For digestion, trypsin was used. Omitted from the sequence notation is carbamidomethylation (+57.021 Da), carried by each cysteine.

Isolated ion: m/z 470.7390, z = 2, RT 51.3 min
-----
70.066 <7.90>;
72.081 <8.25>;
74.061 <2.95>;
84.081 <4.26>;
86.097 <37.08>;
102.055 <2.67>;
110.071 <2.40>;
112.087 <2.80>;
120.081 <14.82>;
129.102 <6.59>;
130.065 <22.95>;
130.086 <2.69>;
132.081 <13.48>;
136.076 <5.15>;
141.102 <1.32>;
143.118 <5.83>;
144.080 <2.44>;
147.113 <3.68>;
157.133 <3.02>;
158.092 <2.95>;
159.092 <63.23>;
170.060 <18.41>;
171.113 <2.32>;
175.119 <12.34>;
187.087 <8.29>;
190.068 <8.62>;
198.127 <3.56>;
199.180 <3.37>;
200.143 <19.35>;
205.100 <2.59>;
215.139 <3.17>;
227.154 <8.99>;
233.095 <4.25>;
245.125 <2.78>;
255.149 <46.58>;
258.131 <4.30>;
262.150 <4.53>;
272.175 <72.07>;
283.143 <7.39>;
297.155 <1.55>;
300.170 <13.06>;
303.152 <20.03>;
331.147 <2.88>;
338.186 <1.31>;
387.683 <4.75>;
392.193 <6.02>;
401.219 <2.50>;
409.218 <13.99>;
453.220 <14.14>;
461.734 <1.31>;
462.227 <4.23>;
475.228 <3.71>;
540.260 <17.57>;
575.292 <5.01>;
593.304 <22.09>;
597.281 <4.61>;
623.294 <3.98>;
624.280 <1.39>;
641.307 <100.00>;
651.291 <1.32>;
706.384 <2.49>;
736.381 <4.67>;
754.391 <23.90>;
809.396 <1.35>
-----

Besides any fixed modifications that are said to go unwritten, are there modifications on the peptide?
No reportable modification.

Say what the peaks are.
175.119 [y1], 262.150 [y2], 409.218 [y3], 540.260 [y4], 641.307 [y5], 754.391 [y6], 300.170 [b2], 401.219 [b3], 158.092 [y1-NH3], 245.125 [y2-NH3], 392.193 [y3-NH3], 623.294 [y5-H2O], 624.280 [y5-NH3], 736.381 [y6-H2O], 272.175 [a2], 461.734 [precursor-H2O++], 462.227 [precursor-NH3++], 205.100 [internal TM-CO], 215.139 [internal LT], 233.095 [internal TM], 74.061 [immonium T], 86.097 [immonium L/I], 112.087 [immonium R-NH3], 120.081 [immonium F], 159.092 [immonium W]

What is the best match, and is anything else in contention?
#1 WLTMFSR | 99%

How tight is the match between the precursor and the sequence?
The mass error is -0.2 ppm, as the calculated m/z is 470.7391.